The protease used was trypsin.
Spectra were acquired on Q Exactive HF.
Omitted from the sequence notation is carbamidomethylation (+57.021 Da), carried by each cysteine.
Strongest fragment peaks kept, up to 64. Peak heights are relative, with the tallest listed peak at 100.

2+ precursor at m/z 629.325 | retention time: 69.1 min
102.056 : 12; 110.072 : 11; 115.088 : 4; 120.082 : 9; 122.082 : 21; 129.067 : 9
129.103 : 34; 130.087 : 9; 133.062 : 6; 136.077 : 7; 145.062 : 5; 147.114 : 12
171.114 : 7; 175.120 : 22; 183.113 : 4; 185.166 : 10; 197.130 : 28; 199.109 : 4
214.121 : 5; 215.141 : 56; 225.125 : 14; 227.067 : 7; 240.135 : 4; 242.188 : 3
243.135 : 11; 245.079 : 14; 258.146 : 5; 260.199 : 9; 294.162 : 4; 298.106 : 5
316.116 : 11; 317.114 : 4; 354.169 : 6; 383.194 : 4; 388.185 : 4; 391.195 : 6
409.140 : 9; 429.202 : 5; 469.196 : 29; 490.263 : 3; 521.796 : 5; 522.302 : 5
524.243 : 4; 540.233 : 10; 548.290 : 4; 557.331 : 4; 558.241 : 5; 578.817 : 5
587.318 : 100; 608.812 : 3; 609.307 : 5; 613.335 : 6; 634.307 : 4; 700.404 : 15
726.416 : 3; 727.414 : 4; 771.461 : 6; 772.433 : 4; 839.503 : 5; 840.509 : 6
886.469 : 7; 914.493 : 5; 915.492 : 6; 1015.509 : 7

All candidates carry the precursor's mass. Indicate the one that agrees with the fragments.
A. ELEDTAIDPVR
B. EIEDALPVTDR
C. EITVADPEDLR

Candidate B: EIEDALPVTDR.

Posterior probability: 0.99
Assignments:
102.056	a1
175.120	y1
197.130	internal PV
215.141	a2
225.125	b2-H2O
227.067	internal ED-H2O
243.135	b2
245.079	internal ED
294.162	y5++
298.106	internal EDA-H2O
316.116	internal EDA
354.169	b3-H2O
391.195	y3
429.202	internal IEDA
469.196	b4-H2O
490.263	y4
540.233	b5-H2O
558.241	b5
587.318	y5
700.404	y6
886.469	y8
1015.509	y9